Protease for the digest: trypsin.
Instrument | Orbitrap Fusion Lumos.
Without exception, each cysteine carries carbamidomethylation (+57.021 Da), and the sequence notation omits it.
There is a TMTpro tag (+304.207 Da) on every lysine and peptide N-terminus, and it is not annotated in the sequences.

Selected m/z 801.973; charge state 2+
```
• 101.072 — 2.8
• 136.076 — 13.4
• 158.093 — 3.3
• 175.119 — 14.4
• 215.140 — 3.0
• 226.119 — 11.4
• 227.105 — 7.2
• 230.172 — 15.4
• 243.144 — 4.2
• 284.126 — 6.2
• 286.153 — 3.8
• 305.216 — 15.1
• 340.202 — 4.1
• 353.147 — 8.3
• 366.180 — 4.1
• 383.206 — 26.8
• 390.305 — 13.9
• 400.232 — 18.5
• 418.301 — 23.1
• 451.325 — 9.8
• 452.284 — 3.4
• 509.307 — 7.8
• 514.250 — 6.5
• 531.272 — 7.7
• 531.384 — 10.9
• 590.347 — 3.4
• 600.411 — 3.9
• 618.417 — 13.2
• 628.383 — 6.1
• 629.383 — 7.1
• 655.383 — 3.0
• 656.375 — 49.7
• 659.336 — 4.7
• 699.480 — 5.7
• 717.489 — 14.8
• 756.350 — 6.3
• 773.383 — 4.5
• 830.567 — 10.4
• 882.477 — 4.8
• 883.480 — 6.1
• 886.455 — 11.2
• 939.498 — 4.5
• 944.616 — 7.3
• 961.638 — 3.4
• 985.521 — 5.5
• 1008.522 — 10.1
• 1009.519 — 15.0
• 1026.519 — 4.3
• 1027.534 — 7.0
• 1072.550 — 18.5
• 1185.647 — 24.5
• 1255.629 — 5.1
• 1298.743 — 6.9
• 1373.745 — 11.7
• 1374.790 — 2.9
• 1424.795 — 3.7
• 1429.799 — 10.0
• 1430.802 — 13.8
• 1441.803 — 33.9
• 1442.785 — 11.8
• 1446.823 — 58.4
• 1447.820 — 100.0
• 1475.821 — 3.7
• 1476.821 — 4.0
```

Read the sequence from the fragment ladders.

From precursor m/z 801.973 and charge 2+, the neutral mass comes to 1601.931 Da.

The y ions, taken from the C-terminus, build up from water plus a proton (19.018):
y1 175.119: +156.101 = R
y3 400.232: +225.113 = possibly P + Q
y4 531.272: +131.040 = M
y5 659.336: +128.064 = Q
y6 773.383: +114.047 = N
y7 886.455: +113.072 = L/I
y8 985.521: +99.066 = V
y9 1072.550: +87.029 = S
y10 1185.647: +113.097 = L/I
From the last y ion up to MH+: 417.29 = L/I with the terminal +304.21

The b series goes from the N-terminus, and its starting value is a proton (1.007):
b1 418.301: +417.294 = L/I with the terminal +304.21
b2 531.384: +113.083 = L/I
b3 618.417: +87.033 = S
b4 717.489: +99.072 = V
b5 830.567: +113.078 = L/I
b6 944.616: +114.049 = N

The steps fix LLSVLNQM(225.113 Da)R, where a mass stands for residues that they leave open. Mass does not tell L from I, so L stands for either.

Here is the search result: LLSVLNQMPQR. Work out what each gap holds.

225.113: PQ, 225.111 by calculation
Peptide mass: 1601.925 Da (calculated).

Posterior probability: 99%
Interpreted peaks:
| m/z | ion |
|---|---|
| 101.072 | imm(Q) |
| 158.093 | y1-NH3 |
| 175.119 | y1 |
| 286.153 | y2-NH3 |
| 305.216 | cleaved tag |
| 383.206 | y3-NH3 |
| 390.305 | a1 |
| 400.232 | y3 |
| 418.301 | b1 |
| 514.250 | y4-NH3 |
| 531.272 | y4 |
| 531.384 | b2 |
| 600.411 | b3-H2O |
| 618.417 | b3 |
| 659.336 | y5 |
| 699.480 | b4-H2O |
| 717.489 | b4 |
| 756.350 | y6-NH3 |
| 773.383 | y6 |
| 830.567 | b5 |
| 886.455 | y7 |
| 944.616 | b6 |
| 985.521 | y8 |
| 1072.550 | y9 |
| 1185.647 | y10 |